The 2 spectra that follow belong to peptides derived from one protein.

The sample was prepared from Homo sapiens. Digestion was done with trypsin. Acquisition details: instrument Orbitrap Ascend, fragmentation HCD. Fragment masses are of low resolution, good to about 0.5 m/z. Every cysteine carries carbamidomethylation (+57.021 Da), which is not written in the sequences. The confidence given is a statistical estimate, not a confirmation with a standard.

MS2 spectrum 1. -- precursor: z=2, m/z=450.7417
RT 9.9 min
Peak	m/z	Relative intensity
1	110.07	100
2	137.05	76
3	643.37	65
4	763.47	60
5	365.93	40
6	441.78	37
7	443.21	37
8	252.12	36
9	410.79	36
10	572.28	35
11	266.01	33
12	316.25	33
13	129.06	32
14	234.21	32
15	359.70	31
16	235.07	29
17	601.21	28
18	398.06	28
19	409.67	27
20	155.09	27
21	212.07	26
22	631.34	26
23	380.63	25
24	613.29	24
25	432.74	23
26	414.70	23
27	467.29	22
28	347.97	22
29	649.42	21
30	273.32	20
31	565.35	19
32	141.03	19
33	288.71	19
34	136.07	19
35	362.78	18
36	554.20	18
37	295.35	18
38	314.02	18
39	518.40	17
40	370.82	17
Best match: HPNQATPK[Label:13C(6)15N(2)] (0.99)
Annotation:
155.09,y1+
252.12,y2+
763.47,y7+
649.42,b6+
137.05,y1-H2O+
234.21,y2-H2O+
631.34,b6-H2O+
441.78,p-H2O++

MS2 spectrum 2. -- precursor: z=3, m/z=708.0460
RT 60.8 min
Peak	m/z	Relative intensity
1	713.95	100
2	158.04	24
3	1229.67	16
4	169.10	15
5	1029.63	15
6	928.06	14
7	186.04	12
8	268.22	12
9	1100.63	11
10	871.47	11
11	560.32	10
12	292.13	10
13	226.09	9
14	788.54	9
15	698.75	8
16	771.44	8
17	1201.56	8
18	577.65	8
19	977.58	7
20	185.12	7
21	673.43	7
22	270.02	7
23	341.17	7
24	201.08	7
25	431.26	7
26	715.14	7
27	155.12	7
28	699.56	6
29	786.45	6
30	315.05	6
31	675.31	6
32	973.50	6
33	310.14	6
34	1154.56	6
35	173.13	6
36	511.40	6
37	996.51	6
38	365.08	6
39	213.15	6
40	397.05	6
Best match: APVLSIDPPVHEVEQGIDAK[Label:13C(6)15N(2)] (0.99)
Annotation:
155.12,y1+
226.09,y2+
341.17,y3+
511.40,y5+
996.51,y9+
713.95,y13++
771.44,y14++
871.47,y16++
928.06,y17++
977.58,y18++
169.10,b2+
268.22,b3+

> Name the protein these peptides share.
Enhancer of mRNA-decapping protein 3 (EDC3, Q96F86).

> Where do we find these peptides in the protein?
HPNQATPK (168-175), APVLSIDPPVHEVEQGIDAK (437-456).

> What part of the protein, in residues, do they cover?
28/508 residues (6%).